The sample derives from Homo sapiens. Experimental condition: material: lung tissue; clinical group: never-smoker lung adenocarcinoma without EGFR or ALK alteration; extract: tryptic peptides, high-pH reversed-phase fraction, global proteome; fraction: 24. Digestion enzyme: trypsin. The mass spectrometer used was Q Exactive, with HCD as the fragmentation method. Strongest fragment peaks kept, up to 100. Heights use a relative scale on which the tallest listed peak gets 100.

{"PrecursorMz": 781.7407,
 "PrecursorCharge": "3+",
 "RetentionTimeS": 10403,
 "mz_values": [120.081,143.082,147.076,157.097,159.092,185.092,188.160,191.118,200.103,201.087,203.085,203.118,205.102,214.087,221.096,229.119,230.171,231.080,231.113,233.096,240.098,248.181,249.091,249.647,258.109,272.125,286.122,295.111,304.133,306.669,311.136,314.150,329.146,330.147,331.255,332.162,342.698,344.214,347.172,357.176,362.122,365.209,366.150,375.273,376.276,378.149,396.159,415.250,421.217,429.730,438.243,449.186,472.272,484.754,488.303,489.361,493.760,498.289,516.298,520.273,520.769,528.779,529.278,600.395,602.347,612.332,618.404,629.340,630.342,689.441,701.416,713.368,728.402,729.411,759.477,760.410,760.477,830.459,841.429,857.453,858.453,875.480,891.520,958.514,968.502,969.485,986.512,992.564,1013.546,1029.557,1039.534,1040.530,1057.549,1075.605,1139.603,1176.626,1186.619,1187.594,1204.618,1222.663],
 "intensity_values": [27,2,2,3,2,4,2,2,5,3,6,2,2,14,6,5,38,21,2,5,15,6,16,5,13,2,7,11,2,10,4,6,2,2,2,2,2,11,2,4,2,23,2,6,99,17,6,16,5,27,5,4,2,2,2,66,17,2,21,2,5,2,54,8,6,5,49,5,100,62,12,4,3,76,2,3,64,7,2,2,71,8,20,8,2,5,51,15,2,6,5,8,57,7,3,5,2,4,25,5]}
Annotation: [(376.276, "y1"), (489.361, "y2"), (618.404, "y3"), (689.441, "y4"), (760.477, "y5"), (891.520, "y6"), (992.564, "y7"), (1139.603, "y8"), (344.214, "b1"), (415.250, "b2"), (516.298, "b3"), (630.342, "b4"), (729.411, "b5"), (858.453, "b6"), (986.512, "b7"), (1057.549, "b8"), (1204.618, "b9"), (600.395, "y3-H2O"), (1075.605, "y8-CH4SO"), (498.289, "b3-H2O"), (612.332, "b4-H2O"), (841.429, "b6-NH3"), (968.502, "b7-H2O"), (969.485, "b7-NH3"), (1039.534, "b8-H2O"), (1040.530, "b8-NH3"), (1187.594, "b9-NH3"), (488.303, "a3"), (602.347, "a4"), (701.416, "a5"), (830.459, "a6"), (958.514, "a7"), (1029.557, "a8"), (1176.626, "a9"), (760.410, "precursor-CH4SO³⁺"), (143.082, "int. AA"), (200.103, "int. QA"), (201.087, "int. AE"), (203.085, "int. MA"), (205.102, "int. TM-CO"), (221.096, "int. M[Oxidation]T-CO"), (229.119, "int. VE"), (231.080, "int. M[Oxidation]T-H2O"), (233.096, "int. TM"), (240.098, "int. EQ-H2O"), (249.091, "int. M[Oxidation]T"), (258.109, "int. EQ"), (272.125, "int. AAE"), (286.122, "int. TMA-H2O"), (295.111, "int. FM[Oxidation]"), (304.133, "int. TMA"), (311.136, "int. EQA-H2O"), (329.146, "int. EQA"), (347.172, "int. QAF"), (357.176, "int. VEQ"), (366.150, "int. AFM[Oxidation]"), (378.149, "int. FM[Oxidation]T-H2O"), (396.159, "int. FM[Oxidation]T"), (120.081, "imm. F"), (230.171, "intact tag")]
Likeliest peptide: [TMT6plex]-NATNVEQAFM[Oxidation]TMAAEIK[TMT6plex]
Confidence: 0.99
Mods: a TMT 6/10/11-plex tag on the N-terminus, oxidation on M10 and a TMT 6/10/11-plex tag on K17 | Elemental formula: C95[13C]8H169N23[15N]2O32S2 | Precursor mass error: -0.6 ppm | Matched intensity: 81% | Backbone bonds with an ion: 16 of 16 | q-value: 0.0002 | Observed mass: 2342.200 Da | Order not shown by the fragments: none